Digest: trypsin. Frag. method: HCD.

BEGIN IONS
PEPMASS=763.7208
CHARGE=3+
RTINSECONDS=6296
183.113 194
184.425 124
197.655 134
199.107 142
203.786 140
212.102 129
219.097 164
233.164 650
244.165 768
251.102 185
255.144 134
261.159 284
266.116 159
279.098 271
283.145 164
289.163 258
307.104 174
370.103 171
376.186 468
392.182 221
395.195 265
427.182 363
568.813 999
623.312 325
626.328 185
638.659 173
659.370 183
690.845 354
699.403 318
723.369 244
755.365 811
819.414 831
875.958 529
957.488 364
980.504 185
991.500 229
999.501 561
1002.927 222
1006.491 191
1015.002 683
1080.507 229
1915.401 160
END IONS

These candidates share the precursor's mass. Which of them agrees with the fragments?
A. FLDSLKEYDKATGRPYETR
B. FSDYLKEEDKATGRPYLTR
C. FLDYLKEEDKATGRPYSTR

Candidate C. In terms of matched b and y ions, the counts are 4 for A, 0 for B and 11 for C.

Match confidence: 99%
Peak labels: [(568.813, "y10++"), (819.414, "y14++"), (755.365, "y13++"), (1015.002, "y17++"), (233.164, "a2"), (875.958, "y15++"), (376.186, "b3"), (957.488, "y16++"), (690.845, "y12++"), (623.312, "y5"), (261.159, "b2"), (279.098, "int(DY)"), (991.500, "y9-NH3"), (392.182, "int(LDY)"), (1006.491, "y17-NH3++"), (251.102, "int(YS)"), (626.328, "y11++"), (638.659, "y16+++")]